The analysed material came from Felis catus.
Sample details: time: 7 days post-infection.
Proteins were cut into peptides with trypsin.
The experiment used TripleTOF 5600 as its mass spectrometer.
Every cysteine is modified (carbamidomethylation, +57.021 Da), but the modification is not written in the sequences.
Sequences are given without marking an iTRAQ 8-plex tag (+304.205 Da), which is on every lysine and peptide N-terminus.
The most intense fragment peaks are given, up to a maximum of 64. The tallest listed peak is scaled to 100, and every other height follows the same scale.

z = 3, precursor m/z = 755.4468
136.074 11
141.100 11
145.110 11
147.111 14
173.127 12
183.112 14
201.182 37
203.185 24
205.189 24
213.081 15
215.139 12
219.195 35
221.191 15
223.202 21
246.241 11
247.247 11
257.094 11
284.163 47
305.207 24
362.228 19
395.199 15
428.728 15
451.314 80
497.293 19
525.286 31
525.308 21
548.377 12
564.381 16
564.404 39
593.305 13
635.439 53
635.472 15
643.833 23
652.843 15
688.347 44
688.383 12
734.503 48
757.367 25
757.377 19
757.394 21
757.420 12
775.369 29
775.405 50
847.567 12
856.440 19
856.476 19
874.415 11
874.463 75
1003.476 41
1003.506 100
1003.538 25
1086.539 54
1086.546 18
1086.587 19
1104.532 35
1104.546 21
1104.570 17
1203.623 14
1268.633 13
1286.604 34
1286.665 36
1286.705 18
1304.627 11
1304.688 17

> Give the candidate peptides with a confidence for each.
GYYSVETVTLLVALK 99%

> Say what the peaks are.
imm Y (136.074), internal-TL (215.139), b(1) (362.228), y(1) (451.314), a(2) (497.293), y(2) (564.404), y(3) (635.439), b(3) (688.347), y(4) (734.503), b(4)-H2O (757.377), b(4) (775.405), b(5)-H2O (856.440), b(5) (874.463), b(6) (1003.506), b(7)-H2O (1086.539), b(7) (1104.546), b(8) (1203.623), b(9)-H2O (1286.665), b(9) (1304.688)

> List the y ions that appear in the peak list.
y1, y2, y3 and y4.

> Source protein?
Serine/threonine-protein phosphatase (PPP2CA, A0ABI7Y092), residues 90 to 104; number of other genes with the same peptide: 1.